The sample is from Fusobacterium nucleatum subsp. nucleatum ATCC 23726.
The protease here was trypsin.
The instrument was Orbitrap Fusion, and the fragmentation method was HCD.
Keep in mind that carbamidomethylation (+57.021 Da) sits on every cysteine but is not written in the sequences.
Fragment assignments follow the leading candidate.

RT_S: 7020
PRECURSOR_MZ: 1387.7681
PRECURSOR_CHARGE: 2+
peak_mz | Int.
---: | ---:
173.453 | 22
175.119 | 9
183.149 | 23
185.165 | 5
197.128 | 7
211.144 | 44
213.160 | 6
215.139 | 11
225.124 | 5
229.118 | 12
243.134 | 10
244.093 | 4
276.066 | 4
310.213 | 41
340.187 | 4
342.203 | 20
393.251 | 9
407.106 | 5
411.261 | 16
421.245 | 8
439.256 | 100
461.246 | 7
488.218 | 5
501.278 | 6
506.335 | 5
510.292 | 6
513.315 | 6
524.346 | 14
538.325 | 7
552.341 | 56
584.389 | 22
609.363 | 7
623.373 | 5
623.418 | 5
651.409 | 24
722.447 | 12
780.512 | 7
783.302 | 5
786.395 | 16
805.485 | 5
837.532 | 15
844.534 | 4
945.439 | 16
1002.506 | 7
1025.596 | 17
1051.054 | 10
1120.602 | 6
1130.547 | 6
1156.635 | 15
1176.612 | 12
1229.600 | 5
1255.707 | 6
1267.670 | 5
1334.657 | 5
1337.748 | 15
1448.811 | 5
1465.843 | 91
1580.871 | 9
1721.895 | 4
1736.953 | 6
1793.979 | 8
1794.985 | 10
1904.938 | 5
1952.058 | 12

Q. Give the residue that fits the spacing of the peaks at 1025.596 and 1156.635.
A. The observed gap, 131.039, agrees with the residue mass of methionine (M), 131.040.

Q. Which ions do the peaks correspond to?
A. 584.39 y5+, 780.51 y7+, 837.53 y8+, 1025.60 y10+, 1156.64 y11+, 1255.71 y12+, 1465.84 y14+, 1580.87 y15+, 1736.95 y17+, 1793.98 y18+, 1952.06 y20+, 211.14 b2+, 310.21 b3+, 439.26 b4+, 552.34 b5+, 651.41 b6+, 722.45 b7+, 1448.81 y14-NH3+, 421.25 b4-H2O+, 805.49 b8-H2O+, 183.15 a2+, 411.26 a4+, 524.35 a5+, 623.42 a6+, 185.17 int. LV-CO, 197.13 int. PV, 213.16 int. LV, 215.14 int. EI-CO, 225.12 int. EI-H2O, 229.12 int. VE, 243.13 int. EI, 342.20 int. LVE, 1794.99 y18+ M+1

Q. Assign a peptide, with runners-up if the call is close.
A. PLVEIVATGTGGVDPLVMGMGPVPAIRK
Probability: 0.99

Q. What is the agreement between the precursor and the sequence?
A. Error -0.6 ppm vs. calculated m/z 1387.7690.

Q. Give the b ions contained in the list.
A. b2, b3, b4, b5, b6 and b7.

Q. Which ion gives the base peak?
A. The signal at m/z 439.256 is annotated b4+: the first 4 residues (PLVE), charge 1+.

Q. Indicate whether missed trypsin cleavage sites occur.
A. Count: 1. Location: after R27.